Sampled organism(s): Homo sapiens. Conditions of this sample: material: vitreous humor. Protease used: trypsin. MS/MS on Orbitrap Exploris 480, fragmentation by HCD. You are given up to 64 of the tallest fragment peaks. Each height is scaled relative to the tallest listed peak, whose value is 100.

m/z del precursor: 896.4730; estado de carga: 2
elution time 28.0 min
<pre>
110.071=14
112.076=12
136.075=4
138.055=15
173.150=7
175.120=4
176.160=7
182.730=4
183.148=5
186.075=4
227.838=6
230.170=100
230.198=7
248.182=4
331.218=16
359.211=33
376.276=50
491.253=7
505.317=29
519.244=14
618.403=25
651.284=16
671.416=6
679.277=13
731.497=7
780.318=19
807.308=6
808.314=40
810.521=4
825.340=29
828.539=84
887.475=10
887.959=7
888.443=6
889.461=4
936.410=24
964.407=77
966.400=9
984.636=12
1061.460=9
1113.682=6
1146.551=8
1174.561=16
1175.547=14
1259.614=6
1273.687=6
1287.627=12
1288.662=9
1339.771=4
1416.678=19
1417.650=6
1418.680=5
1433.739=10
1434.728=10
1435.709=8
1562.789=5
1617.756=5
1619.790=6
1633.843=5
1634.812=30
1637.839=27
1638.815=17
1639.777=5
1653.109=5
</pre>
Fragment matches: 230.170 -> whole tag | 828.539 -> y5+ | 964.407 -> b5+ | 376.276 -> y1+ | 359.211 -> b1+ | 505.317 -> y2+ | 618.403 -> y3+ | 936.410 -> a5+ | 1416.678 -> b9+ | 1174.561 -> b7+ | 331.218 -> a1+ | 651.284 -> a3+ | 519.244 -> b2+ | 679.277 -> b3+ | 1287.627 -> b8+ | 1433.739 -> y9+ | 887.475 -> p-H2O++ | 1061.460 -> b6+ | 1146.551 -> a7+ | 731.497 -> y4+ | 887.959 -> p-NH3++ | 491.253 -> a2+ | 1273.687 -> y8+ | 1113.682 -> y7+ | 810.521 -> y5-H2O+
First choice: (+229.16)-EC(+57.02)C(+57.02)DK(+42.01)PLLEK(+229.16) (90%)
Monoisotopic mass: 1790.9312 Da
Precursor error: +0.1 ppm
Bond coverage: 8 of 9
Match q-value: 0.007
Order taken from the database: D4-K5